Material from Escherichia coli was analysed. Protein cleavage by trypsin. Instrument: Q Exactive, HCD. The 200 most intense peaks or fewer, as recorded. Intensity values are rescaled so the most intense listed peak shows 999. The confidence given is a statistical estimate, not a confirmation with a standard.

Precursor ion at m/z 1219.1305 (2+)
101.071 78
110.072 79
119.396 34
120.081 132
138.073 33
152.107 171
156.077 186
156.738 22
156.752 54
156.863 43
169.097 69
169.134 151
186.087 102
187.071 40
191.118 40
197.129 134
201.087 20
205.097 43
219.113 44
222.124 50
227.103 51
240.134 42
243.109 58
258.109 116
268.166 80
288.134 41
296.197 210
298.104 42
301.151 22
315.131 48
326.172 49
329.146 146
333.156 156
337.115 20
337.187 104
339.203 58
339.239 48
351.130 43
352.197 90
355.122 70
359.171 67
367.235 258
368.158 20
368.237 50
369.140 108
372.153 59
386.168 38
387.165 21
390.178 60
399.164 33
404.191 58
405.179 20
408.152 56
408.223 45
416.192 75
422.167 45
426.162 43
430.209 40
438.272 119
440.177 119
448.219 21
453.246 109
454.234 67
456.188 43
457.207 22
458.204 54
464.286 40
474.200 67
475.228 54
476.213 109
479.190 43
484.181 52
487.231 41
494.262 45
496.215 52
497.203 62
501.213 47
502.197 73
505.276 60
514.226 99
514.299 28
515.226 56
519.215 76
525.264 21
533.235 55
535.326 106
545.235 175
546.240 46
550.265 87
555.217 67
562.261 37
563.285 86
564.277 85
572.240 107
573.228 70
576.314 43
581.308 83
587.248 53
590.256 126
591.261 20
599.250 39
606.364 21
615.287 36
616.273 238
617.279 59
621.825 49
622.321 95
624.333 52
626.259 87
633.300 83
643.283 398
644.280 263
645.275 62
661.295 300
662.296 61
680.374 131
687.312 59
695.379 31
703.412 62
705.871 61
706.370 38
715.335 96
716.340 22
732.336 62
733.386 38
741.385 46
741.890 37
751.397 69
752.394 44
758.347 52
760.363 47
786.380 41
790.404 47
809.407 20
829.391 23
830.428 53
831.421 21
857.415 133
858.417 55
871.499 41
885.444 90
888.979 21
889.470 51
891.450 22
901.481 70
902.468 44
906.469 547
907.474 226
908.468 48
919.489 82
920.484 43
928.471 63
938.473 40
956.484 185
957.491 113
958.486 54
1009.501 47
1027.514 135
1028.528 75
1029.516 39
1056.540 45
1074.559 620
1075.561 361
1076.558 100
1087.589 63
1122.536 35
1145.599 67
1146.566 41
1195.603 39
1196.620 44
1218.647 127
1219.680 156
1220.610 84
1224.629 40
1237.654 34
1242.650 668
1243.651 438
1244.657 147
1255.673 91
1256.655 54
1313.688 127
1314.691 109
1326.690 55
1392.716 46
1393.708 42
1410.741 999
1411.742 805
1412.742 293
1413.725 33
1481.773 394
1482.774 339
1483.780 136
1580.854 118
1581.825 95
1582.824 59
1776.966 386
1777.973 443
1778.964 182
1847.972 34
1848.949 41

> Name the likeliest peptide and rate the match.
FGQGEAAPVVAPAPAPAPEVQTK[Crotonyl]H
Confidence in the match: 90%

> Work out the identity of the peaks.
imm. Q = 101.071; imm. H = 110.072; imm. F = 120.081; y1 = 156.077; internal AP = 169.097; internal PV-CO = 169.134; internal GQ = 186.087; internal GE = 187.071; internal PV = 197.129; internal EA = 201.087; b2 = 205.097; internal PE = 227.103; internal AAP = 240.134; internal GQG = 243.109; internal GEA = 258.109; internal APV = 268.166; internal PVV = 296.197; internal QGE = 315.131; internal PEV = 326.172; internal GEAA = 329.146; b3 = 333.156; internal APAP = 337.187; internal AAPV = 339.203; y2 = 352.197; internal APVV = 367.235; internal APVV M+1 = 368.237; internal GQGE = 372.153; internal QGEA = 386.168; b4 = 390.178; y3 = 453.246; internal PEVQ = 454.234; internal PVVAP = 464.286; internal PAPEV = 494.262; b5-H2O = 501.213; b5-NH3 = 502.197; internal PAPAPA = 505.276; b5 = 519.215; internal PVVAPA = 535.326; a6 = 562.261; internal PAPAPE = 563.285; y4-NH3 = 564.277; b6-H2O = 572.240; b6-NH3 = 573.228; y4 = 581.308; b6 = 590.256; b6 M+1 = 591.261; internal PAPEVQ = 622.321; a7 = 633.300; b7-H2O = 643.283; b7 = 661.295; b7 M+1 = 662.296; y5 = 680.374; y13^2 = 705.871; y13^2 M+1 = 706.370; y14^2 = 741.385; y14^2 M+1 = 741.890; internal PEVQTK[Crotonyl] = 751.397; internal PEVQTK[Crotonyl] M+1 = 752.394; b8 = 758.347; b9 = 857.415; b9 M+1 = 858.417; y17^2 = 888.979; y7 = 906.469; y7 M+1 = 907.474; b10-H2O = 938.473; b10 = 956.484; b10 M+1 = 957.491; b10 M+2 = 958.486; b11-H2O = 1009.501; b11 = 1027.514; y9-H2O = 1056.540; y9 = 1074.559; y9 M+1 = 1075.561; y9 M+2 = 1076.558; y10 = 1145.599; b13 = 1195.603; y11-H2O = 1224.629; y11 = 1242.650; y11 M+1 = 1243.651; y11 M+2 = 1244.657; y12 = 1313.688; y12 M+1 = 1314.691; y13-H2O = 1392.716; y13-H2O M+1 = 1393.708; y13 = 1410.741; y13 M+1 = 1411.742; y13 M+2 = 1412.742; y14 = 1481.773; y14 M+1 = 1482.774; y14 M+2 = 1483.780; y15 = 1580.854; y17 = 1776.966; y17 M+1 = 1777.973; y17 M+2 = 1778.964

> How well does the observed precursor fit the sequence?
Theoretical m/z = 1219.1292, thus error = +1.1 ppm.

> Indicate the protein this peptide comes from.
Outer membrane protein A (ompA, P0A911), residues 191 to 214.

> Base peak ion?
At m/z 1410.741 the ion is y13, which denotes the last 13 residues (PAPAPAPEVQTKH), charge 1+.